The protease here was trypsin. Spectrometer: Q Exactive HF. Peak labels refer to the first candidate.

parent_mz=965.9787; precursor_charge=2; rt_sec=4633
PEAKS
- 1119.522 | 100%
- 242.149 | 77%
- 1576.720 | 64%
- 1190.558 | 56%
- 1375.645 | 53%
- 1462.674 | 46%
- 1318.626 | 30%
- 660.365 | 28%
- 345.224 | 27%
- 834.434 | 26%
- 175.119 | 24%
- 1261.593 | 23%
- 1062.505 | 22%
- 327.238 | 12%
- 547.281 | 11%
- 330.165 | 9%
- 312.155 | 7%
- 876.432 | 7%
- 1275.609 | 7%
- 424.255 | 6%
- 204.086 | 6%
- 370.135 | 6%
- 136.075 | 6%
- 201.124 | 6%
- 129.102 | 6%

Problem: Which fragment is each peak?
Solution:
y1	175.119
y3	345.224
y5	547.281
y6	660.365
y8	876.432
y10	1062.505
y11	1119.522
y12	1190.558
y13	1261.593
y14	1318.626
y15	1375.645
y16	1462.674
y17	1576.720
b3	242.149
internal LS	201.124
internal TDL-18	312.155
internal TDL	330.165

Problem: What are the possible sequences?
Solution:
1. AGLINSGGAAGGETDLSDAVR	99%

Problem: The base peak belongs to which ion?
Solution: What appears at m/z 1119.522 is y11, namely the last 11 residues (GGETDLSDAVR), charge 1+.